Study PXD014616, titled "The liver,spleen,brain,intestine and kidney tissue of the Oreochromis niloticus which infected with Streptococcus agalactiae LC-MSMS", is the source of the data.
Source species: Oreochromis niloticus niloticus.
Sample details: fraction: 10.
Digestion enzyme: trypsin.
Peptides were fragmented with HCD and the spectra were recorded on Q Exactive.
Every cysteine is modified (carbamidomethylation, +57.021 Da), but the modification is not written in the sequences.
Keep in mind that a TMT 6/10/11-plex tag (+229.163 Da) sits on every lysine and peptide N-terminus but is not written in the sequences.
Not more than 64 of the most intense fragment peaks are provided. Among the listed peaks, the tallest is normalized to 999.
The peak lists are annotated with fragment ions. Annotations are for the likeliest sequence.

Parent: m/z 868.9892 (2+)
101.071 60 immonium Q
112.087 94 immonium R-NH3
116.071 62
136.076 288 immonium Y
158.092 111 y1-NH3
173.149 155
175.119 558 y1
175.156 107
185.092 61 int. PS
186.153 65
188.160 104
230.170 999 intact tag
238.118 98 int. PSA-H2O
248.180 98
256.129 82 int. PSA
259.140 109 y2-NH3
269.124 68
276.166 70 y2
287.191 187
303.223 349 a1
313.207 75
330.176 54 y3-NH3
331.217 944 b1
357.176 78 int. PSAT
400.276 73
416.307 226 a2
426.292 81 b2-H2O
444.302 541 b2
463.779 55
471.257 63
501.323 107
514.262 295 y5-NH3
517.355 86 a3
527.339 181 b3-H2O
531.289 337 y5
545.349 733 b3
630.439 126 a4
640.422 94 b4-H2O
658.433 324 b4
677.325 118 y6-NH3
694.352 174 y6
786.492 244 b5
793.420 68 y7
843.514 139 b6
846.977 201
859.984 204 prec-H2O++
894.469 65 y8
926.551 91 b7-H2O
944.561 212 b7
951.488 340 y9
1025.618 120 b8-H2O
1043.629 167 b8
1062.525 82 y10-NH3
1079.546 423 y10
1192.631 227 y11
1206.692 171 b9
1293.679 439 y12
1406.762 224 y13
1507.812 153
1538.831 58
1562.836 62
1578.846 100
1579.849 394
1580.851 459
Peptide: TITIQGTVYPSATR
Reliability: very strong
Chemical formula: C74[13C]4H130N19[15N]O24 | Calculated mass: 1735.9671 Da | Precursor mass error: -1.9 ppm | Species: Oreochromis niloticus | Measured neutral mass: 1735.964 Da | Residues the ladder does not order: P10-A12